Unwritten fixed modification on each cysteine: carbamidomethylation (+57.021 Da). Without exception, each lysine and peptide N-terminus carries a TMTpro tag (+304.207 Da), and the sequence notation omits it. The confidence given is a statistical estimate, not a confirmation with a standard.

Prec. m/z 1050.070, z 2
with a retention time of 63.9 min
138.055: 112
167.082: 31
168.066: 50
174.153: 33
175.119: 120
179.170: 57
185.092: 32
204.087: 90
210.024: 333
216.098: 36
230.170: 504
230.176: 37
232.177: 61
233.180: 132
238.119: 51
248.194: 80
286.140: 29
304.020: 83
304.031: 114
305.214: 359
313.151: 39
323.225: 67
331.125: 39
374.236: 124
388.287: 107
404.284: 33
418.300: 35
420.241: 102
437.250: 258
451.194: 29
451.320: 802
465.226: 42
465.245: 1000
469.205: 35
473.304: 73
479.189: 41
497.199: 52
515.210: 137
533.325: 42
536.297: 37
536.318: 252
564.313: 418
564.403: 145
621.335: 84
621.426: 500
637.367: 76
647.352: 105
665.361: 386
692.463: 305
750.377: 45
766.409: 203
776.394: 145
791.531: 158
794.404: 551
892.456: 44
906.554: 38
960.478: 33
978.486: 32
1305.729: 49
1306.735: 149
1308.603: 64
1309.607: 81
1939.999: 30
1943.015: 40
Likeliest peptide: CVTEPSAGSDVAGIK
How sure: firm, 99%
PTMs: only the fixed ones; Formula: C77[13C]14H153N19[15N]4O30S; Theoretical neutral mass: 2098.1226 Da; Intensity explained: 67%; Cleavages seen: 11 of 14; Species: Rattus norvegicus; Precursor neutral mass: 2098.125 Da; Residues the ladder does not order: P5-S6, A7-S9
Ions assigned: b1 at 465.25, y1 at 451.32, b4 at 794.40, y3 at 621.43, b2 at 564.31, b3 at 665.36, whole tag at 305.21, y4 at 692.46, a1 at 437.25, a2 at 536.32, a4 at 766.41, y5 at 791.53, b4-H2O at 776.39, y2 at 564.40, internal PSAGSD at 515.21, b3-H2O at 647.35, b10 M+1 at 1309.61, a3 at 637.37, b10 at 1308.60, y11 at 1305.73, internal AGSD at 331.13, internal PSAG at 313.15, y6 at 906.55, internal SAG at 216.10, b6-H2O at 960.48, b6 at 978.49, internal PS at 185.09, internal PS-H2O at 167.08, internal DVA at 286.14

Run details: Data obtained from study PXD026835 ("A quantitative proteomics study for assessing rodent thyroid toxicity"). Sample from Rattus norvegicus. Sample conditions: strain: Wistar (RjHan:WI), male; material: liver; fraction: 2. Peptides were produced with trypsin as the protease. The spectra come from Q Exactive HF, and fragmentation was by HCD.